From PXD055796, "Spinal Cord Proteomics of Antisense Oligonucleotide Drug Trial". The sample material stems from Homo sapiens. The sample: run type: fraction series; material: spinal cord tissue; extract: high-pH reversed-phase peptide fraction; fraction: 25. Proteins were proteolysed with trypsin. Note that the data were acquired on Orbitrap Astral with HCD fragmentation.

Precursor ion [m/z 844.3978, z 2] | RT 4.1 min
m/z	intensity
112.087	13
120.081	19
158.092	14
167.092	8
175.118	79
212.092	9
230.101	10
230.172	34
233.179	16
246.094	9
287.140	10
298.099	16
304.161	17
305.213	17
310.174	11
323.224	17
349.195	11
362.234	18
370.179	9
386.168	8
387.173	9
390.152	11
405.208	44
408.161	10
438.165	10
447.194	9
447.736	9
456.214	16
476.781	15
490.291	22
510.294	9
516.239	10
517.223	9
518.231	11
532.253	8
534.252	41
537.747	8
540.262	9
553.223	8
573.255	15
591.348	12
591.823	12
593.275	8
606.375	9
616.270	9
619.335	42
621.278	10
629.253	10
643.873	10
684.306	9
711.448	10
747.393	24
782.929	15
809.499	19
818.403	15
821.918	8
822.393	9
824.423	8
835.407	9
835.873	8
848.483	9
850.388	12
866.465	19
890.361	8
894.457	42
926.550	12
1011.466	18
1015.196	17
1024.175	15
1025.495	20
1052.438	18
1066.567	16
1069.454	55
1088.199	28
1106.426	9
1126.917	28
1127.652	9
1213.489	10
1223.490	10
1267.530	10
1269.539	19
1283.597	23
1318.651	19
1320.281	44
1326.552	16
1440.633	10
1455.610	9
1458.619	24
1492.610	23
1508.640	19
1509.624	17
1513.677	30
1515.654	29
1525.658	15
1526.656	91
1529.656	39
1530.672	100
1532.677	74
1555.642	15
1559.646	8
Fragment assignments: 175.12 = y1 +R, 304.16 = y2 +E, 405.21 = y3 +T, 534.25 = y4 +E, 1069.45 = y8, 1269.54 = y10 +AE, 1326.55 = y11 +G, 362.23 = b1 +[+304.2071]-G, 490.29 = b3 +GA, 619.34 = b4 +E, 747.39 = b5 +Q, 894.46 = b6 +F, 1025.50 = b7 +M, 1283.60 = b9 +EE, 1513.68 = b11 +TE, 158.09 = y1-17, 516.24 = y4-18, 517.22 = y4-17, 1052.44 = y8-17, 866.47 = a6, 835.87 = p-17^2, 386.17 = int(GAEQ), 112.09 = Imm-R-17, 120.08 = Imm-F, 305.21 = cleaved tag
Peptide: [+304.2071]-GGAEQFMEETER
Match confidence: confident
Mods: a TMTpro tag on the N-terminus | Mass error: -2.0 ppm | Intensity explained: 33% | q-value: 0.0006 | Protein match: T-complex protein 1 subunit eta (CCT7, Q99832) | Protein's organism: Homo sapiens | Residues whose order the peaks leave open: none